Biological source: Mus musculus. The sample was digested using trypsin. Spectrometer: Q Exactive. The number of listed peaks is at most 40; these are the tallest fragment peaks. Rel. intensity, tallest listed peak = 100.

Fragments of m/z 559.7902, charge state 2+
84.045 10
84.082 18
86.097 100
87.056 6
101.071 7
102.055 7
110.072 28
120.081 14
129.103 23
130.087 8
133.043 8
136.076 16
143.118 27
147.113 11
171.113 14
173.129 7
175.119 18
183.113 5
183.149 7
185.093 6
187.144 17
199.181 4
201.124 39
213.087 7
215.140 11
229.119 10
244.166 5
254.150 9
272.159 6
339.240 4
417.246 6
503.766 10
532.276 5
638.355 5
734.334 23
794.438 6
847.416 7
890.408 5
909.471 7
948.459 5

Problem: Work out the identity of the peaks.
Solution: y1+ +R at 175.119, y3+ +LE at 417.246, y4+ +D at 532.276, y6+ +SD at 734.334, y7+ +L at 847.416, y8+ +T at 948.459, b2+ +GL at 171.113, b3+ +T at 272.159, b3-H2O+ at 254.150, a2+ at 143.118, a3+ at 244.166, int. LS-CO at 173.129, int. LS-H2O at 183.113, int. LT-CO at 187.144, int. LS at 201.124, int. LT at 215.140, int. DL at 229.119, immonium E-H2O at 84.045, immonium L/I at 86.097, immonium E at 102.055

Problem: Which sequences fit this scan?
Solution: GLTLSDDLER 0.99